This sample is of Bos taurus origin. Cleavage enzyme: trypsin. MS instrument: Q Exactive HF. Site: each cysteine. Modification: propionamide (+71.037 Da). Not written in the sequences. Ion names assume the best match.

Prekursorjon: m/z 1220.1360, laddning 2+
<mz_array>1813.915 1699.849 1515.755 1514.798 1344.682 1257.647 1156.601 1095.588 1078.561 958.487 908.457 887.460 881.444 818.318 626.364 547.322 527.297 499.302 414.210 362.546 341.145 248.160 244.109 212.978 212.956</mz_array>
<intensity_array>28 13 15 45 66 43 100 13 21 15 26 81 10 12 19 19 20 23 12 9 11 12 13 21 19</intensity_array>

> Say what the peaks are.
* 1156.601 = y10+
* 887.460 = y7+
* 1344.682 = y12+
* 1514.798 = y14+
* 1257.647 = y11+
* 1813.915 = y17+
* 908.457 = b9-NH3+
* 499.302 = a5+
* 1078.561 = b11-NH3+
* 527.297 = b5+
* 626.364 = b6+
* 547.322 = y4+
* 958.487 = y8+
* 1699.849 = y16+
* 1095.588 = b11+
* 244.109 = int WG
* 414.210 = b4+
* 248.160 = y2+
* 341.145 = int PNE

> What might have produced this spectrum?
{"GLWGLVNNAGISTPTAPNEWLTK": "99%"}

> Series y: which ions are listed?
y2, y4, y7, y8, y10, y11, y12, y14, y16 and y17.

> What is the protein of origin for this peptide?
Retinol dehydrogenase 16 (all-trans) (RDH16, A0A3Q1N166), residues 128 to 150.

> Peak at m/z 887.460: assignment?
The annotation at m/z 887.460 is y7+, which stands for the last 7 residues (PNEWLTK), charge 1+.

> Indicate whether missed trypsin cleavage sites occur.
No site was missed.